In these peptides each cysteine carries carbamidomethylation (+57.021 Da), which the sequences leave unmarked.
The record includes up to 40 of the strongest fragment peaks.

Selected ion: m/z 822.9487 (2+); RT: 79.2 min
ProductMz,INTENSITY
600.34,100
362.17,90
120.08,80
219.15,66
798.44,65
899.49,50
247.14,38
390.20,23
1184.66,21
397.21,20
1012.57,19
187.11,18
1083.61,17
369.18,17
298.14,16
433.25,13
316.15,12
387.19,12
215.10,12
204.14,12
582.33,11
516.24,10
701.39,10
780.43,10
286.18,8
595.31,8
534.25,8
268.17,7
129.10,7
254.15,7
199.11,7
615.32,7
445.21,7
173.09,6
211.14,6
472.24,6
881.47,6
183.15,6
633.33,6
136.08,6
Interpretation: FVDVTAITPTPLGEGK [99%]
PTMs: none
Formula: C75H121N17O24
Theoretical neutral mass: 1643.8770 Da
Precursor error: +3.5 ppm
Cleavages seen: 11 of 15
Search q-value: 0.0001
Protein: Formate--tetrahydrofolate ligase (ftsH, Q1PUK7)
Species: Kuenenia stuttgartiensis
Ions assigned:
m/z 120.08: imm F
m/z 129.10: y1-H2O
m/z 173.09: int TA
m/z 183.15: int PL-CO
m/z 187.11: y2-NH3
m/z 199.11: int TP
m/z 204.14: y2
m/z 211.14: int PL
m/z 215.10: int VD
m/z 219.15: a2
m/z 247.14: b2
m/z 268.17: int PLG
m/z 286.18: int TAI
m/z 316.15: y3-NH3
m/z 362.17: b3
m/z 387.19: int DVTA
m/z 390.20: y4
m/z 397.21: int TPTP
m/z 582.33: y6-H2O
m/z 595.31: int PTPLGE
m/z 600.34: y6
m/z 615.32: b6-H2O
m/z 633.33: b6
m/z 701.39: y7
m/z 780.43: y8-H2O
m/z 798.44: y8
m/z 881.47: y9-H2O
m/z 899.49: y9
m/z 1012.57: y10
m/z 1083.61: y11
m/z 1184.66: y12

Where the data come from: Organisms in this study: Candidatus Kuenenia stuttgartensis and Candidatus Brocadia sapporoensis. For digestion, trypsin was used. Tandem mass spectra were obtained on Q Exactive by means of HCD fragmentation.